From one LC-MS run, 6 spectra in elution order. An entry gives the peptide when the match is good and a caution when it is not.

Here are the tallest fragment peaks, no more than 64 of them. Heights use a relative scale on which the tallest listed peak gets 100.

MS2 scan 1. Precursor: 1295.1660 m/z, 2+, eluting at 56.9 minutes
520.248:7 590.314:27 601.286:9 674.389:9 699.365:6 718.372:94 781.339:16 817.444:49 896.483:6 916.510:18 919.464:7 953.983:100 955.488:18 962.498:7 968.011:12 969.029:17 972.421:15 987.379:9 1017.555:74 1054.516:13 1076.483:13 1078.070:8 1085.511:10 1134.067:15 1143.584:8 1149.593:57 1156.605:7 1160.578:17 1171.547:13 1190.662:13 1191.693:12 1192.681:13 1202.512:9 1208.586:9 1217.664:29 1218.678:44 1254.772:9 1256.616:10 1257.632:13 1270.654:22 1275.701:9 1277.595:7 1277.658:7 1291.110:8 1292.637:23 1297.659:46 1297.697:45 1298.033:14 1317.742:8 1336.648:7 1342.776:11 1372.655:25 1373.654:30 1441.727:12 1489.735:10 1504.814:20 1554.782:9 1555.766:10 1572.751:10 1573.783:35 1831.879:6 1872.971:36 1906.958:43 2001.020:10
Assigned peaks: y6+ 590.314; y8+ +GA 718.372; y9+ +V 817.444; y10+ +V 916.510; y11+ +T 1017.555; y13+ +SI 1217.664; y16+ +STV 1504.814; y24++ 1160.578; b6+ 601.286; b10+ 972.421; b11+ +L 1085.511; b14+ +STV 1372.655; b14+ isotope 1373.654
Peptide call: VVAESDGGEQLSTVSITVVGASGDLAK [0.90]
Mass error: -0.3 ppm

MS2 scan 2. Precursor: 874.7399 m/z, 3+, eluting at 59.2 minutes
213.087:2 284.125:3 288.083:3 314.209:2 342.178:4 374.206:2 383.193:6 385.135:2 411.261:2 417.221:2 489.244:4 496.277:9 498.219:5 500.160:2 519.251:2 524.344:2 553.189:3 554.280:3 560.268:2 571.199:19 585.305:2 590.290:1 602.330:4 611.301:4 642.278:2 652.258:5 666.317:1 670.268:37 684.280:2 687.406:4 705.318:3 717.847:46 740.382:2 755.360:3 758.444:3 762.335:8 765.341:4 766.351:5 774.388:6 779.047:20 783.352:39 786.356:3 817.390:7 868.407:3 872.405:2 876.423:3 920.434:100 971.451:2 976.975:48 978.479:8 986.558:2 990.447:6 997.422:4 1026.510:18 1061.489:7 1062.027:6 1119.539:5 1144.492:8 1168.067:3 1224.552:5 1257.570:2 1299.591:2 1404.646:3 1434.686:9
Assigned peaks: y4+ 417.221; y5+ +H 554.280; y7+ +SV 740.382; y9+ +C(cam)A 971.451; y13+ 1299.591; y19++ 920.434; y20++ +I 976.975; y21++ +V 1026.510; y22++ +A 1062.027; y23++ +D 1119.539; y24++ +P 1168.067; y24+++ 779.047; y25+++ +D 817.390; b3+ +GDD 288.083; b4+ +P 385.135; b5+ +D 500.160; b6+ +A 571.199; b7+ +V 670.268; b8+ +I 783.352; b26++ 1224.552; b6-H2O+ 553.189; b7-H2O+ 652.258; b8-H2O+ 765.341; a7+ 642.278; a8+ 755.360; internal DP 213.087; internal PDA 284.125; internal PDAV 383.193; internal PDAVI 496.277
Peptide call: GDDPDAVIPGLMAAGEAAC(cam)ASVHGANR [0.90]
Mass error: +0.6 ppm
Species: Arabidopsis thaliana
Likely also present: NVQFIFSEDFGTEGR, 2+, precursor 873.41. Ions: b3+ 342.178; b4+ 489.244; y5+ 519.251; b5+ 602.330; y6+ 666.317; y9+ 997.422; y10+ 1144.492; y11+ 1257.570; y12+ 1404.646

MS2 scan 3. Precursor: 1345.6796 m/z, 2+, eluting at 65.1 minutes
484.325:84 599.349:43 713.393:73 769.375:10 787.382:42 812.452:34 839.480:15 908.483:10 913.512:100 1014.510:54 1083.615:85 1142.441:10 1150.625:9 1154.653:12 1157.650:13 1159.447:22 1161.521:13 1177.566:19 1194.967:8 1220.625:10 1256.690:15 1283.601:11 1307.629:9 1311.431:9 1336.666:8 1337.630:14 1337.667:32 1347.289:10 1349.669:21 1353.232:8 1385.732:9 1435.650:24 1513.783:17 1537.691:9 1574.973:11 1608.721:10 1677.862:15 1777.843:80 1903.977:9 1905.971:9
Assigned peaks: y4+ 484.325; y5+ +D 599.349; y6+ +N 713.393; y7+ +V 812.452; y8+ +T 913.512; y10+ +GL 1083.615; y11+ +A 1154.653; y14+ +EET 1513.783; y17+ +QVY 1903.977; b8+ 787.382; b10+ +QV 1014.510; b11+ +Y 1177.566; b13+ +EE 1435.650; b17+ 1777.843; b8-H2O+ 769.375; prec-H2O++ 1336.666
Peptide call: LEGDSATIQVYEETAGLTVNDPVLR [0.90]
Mass error: -0.0 ppm
Species: Arabidopsis thaliana

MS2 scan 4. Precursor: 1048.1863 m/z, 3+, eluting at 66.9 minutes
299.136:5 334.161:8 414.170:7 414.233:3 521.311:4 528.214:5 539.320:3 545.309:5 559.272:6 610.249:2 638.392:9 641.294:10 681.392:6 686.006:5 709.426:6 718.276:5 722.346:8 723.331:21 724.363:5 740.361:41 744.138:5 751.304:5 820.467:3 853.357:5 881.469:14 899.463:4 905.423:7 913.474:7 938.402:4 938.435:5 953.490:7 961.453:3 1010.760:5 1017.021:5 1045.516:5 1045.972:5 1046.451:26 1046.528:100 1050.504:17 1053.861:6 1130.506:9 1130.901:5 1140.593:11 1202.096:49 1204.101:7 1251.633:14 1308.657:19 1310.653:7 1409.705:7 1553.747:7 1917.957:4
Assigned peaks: y5+ 545.309; y7+ +FK 820.467; y16++ 953.490; y21++ 1202.096; y22++ +V 1251.633; y23++ +N 1308.657; b3+ +YYS 414.170; b5+ +LN 641.294; b6+ +V 740.361; b6-H2O+ 722.346; b6-NH3+ 723.331; a2+ 299.136; internal SLNV 414.233
Peptide call: YYSLNVPLDDGIDDESYHLLFKPIMGK [0.90]
Mass error: +0.1 ppm

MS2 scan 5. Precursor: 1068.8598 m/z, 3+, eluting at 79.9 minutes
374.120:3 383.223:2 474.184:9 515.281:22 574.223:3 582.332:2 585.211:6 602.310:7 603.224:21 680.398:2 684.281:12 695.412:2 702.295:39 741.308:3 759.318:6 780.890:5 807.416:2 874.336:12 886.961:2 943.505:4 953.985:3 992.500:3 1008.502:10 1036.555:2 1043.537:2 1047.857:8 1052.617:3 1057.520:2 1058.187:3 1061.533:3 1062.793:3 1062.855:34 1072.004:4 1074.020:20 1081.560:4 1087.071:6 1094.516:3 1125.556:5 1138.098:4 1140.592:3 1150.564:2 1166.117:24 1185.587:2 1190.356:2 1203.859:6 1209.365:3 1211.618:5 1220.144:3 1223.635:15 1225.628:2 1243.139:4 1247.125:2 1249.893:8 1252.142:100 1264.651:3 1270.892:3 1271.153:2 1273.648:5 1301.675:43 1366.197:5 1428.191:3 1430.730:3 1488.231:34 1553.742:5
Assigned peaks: y7+ 807.416; y9+ +HV 1043.537; y14++ 780.890; y16++ +VL 886.961; y17++ +I 943.505; y19++ +SV 1036.555; y20++ +T 1087.071; y22++ +GT 1166.117; y23++ +D 1223.635; y24++ +G 1252.142; y25++ +V 1301.675; y26++ +E 1366.197; y27++ +E 1430.730; y28++ +D 1488.231; b4+ 474.184; b5+ +E 603.224; b6+ +V 702.295; b7+ +G 759.318; b8+ +D 874.336; y24-CH4SO++ 1220.144; y24-H2O++ 1243.139; b5-H2O+ 585.211; b6-H2O+ 684.281; b7-H2O+ 741.308; prec-H2O+++ 1062.855; internal DEE 374.120
Peptide call: TQDEEVGDGTTSVIVLAGEM(ox)LHVAEAFLEK [0.90]
Mass error: +1.0 ppm

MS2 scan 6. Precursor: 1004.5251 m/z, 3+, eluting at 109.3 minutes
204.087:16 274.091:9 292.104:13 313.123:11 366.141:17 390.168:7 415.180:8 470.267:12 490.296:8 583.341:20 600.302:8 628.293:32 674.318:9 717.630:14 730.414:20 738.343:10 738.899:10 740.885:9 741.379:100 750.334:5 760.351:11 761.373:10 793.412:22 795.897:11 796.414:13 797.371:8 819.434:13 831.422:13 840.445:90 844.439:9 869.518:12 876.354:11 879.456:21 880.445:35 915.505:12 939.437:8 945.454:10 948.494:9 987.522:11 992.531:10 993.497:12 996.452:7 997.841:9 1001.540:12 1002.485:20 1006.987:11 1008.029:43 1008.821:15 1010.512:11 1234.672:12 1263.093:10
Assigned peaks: y8+ 879.456; y9+ +I 992.531; y11+ +LE 1234.672; b6+ 583.341; b7+ +F 730.414
Peptide call: EGLIAVFDLGGGTFDVSVLEISNGVFEVK [0.60]

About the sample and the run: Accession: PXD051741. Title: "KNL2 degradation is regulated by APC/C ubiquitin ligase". Species: Arabidopsis thaliana. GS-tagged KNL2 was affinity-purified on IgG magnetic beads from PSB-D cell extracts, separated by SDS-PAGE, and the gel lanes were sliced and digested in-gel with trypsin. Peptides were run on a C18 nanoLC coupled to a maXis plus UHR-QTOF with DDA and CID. Enzymatic digestion was performed using trypsin. Instrument = maXis.